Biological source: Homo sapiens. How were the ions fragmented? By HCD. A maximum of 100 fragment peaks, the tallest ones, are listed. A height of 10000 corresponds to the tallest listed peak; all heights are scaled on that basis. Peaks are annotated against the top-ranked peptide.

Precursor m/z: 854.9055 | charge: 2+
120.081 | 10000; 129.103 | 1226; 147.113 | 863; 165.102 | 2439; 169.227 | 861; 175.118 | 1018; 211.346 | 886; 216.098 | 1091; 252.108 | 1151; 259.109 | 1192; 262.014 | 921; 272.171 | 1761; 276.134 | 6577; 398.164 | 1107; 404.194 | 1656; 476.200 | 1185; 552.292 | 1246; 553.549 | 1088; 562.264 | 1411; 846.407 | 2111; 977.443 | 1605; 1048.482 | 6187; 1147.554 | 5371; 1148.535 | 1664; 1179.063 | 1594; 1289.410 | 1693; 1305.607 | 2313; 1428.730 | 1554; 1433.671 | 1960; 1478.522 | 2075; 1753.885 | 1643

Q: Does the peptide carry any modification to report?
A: No, none to report.

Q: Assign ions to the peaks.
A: F immonium 120.081, y1-H2O 129.103, y1 147.113, internal QS 216.098, b2-NH3 259.109, b2 276.134, b3 404.194, y4 552.292, b5 562.264, y6 846.407, y7 977.443, y8 1048.482, y9 1147.554, y11 1305.607, b12 1433.671

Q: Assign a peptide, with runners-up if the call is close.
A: {"FQQSAVAMYMLYEK": "almost certain, 99%"}

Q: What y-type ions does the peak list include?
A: y1, y4, y6, y7, y8, y9 and y11.

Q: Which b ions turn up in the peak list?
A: b2, b3, b5 and b12.

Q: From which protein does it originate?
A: E3 SUMO-protein ligase ZBED1 (ZBED1, O96006), residues 322 to 335.

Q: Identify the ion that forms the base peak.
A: m/z 120.081 is F immonium: the immonium ion of phenylalanine.